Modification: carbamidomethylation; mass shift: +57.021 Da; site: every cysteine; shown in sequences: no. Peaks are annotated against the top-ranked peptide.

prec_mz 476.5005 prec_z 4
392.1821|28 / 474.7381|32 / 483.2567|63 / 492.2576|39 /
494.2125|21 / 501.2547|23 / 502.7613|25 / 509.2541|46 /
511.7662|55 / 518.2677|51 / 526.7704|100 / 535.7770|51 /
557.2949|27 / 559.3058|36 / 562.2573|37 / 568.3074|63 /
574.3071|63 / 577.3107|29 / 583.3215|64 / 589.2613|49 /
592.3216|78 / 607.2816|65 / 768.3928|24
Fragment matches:
768.3928: y6
492.2576: y8^2
535.7770: y9^2
592.3216: y10^2
392.1821: b3
607.2816: b5
568.3074: b10^2
483.2567: y8-18^2
526.7704: y9-18^2
583.3215: y10-18^2
589.2613: b5-18
559.3058: b10-18^2
Putative IDs: {"YDLNTIISSKPKDEKK + an aluminium ion in place of three protons (+23.958 Da) (site open)": "possible"}
Observed mass: 1901.973 Da

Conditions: Species of origin: Arabidopsis thaliana. Sample details: strain: Col-0; time: 2.5 weeks growth; medium: soil, 16 hour photoperiod. Peptides were generated by digestion with trypsin. Acquisition instrument: Q Exactive.